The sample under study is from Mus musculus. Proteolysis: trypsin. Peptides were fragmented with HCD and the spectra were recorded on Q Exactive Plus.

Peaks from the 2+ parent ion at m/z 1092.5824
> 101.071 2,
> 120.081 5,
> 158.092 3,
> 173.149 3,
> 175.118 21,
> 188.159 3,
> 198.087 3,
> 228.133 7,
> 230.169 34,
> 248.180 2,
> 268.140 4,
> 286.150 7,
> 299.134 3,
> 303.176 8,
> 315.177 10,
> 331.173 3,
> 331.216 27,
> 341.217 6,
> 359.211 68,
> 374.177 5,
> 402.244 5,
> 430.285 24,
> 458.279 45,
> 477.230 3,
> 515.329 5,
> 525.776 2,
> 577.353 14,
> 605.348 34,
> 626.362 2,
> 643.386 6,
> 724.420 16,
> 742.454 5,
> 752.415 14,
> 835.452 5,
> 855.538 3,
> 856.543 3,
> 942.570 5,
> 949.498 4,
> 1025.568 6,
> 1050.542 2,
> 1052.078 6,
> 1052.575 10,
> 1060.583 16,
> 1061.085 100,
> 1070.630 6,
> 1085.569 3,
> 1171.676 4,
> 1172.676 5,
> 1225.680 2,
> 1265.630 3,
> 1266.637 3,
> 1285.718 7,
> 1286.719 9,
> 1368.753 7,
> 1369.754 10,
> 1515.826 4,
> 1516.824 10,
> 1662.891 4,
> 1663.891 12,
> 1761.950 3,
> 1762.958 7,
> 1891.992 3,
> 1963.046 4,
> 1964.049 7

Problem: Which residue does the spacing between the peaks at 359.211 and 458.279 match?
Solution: A residue mass of 99.068, that of valine (V), matches the observed gap of 99.068.

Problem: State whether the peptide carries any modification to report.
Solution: Yes, as follows: a TMT 6/10/11-plex tag on the N-terminus and oxidation on M5.

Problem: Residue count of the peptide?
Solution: Residue count: 16.

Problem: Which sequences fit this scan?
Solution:
1) (tmt)-EVFFM(ox)NTQSIVQLVQR (0.99)

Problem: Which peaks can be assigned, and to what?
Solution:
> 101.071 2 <imm(Q)>,
> 120.081 5 <imm(F)>,
> 158.092 3 <y1-17>,
> 173.149 3 <?>,
> 175.118 21 <y1>,
> 188.159 3 <?>,
> 198.087 3 <?>,
> 228.133 7 <internal VQ>,
> 230.169 34 <tag ion>,
> 248.180 2 <?>,
> 268.140 4 <?>,
> 286.150 7 <y2-17>,
> 299.134 3 <?>,
> 303.176 8 <y2>,
> 315.177 10 <?>,
> 331.173 3 <?>,
> 331.216 27 <a1>,
> 341.217 6 <internal IVQ>,
> 359.211 68 <b1>,
> 374.177 5 <?>,
> 402.244 5 <y3>,
> 430.285 24 <a2>,
> 458.279 45 <b2>,
> 477.230 3 <?>,
> 515.329 5 <y4>,
> 525.776 2 <?>,
> 577.353 14 <a3>,
> 605.348 34 <b3>,
> 626.362 2 <y5-17>,
> 643.386 6 <y5>,
> 724.420 16 <a4>,
> 742.454 5 <y6>,
> 752.415 14 <b4>,
> 835.452 5 <b5-64>,
> 855.538 3 <y7>,
> 856.543 3 <y7+i>,
> 942.570 5 <y8>,
> 949.498 4 <b6-64>,
> 1025.568 6 <?>,
> 1050.542 2 <b7-64>,
> 1052.078 6 <?>,
> 1052.575 10 <?>,
> 1060.583 16 <precursor-64^2>,
> 1061.085 100 <?>,
> 1070.630 6 <y9>,
> 1085.569 3 <?>,
> 1171.676 4 <y10>,
> 1172.676 5 <y10+i>,
> 1225.680 2 <?>,
> 1265.630 3 <b9-64>,
> 1266.637 3 <b9-64+i>,
> 1285.718 7 <y11>,
> 1286.719 9 <y11+i>,
> 1368.753 7 <y12-64>,
> 1369.754 10 <y12-64+i>,
> 1515.826 4 <y13-64>,
> 1516.824 10 <?>,
> 1662.891 4 <y14-64>,
> 1663.891 12 <?>,
> 1761.950 3 <y15-64>,
> 1762.958 7 <?>,
> 1891.992 3 <?>,
> 1963.046 4 <?>,
> 1964.049 7 <?>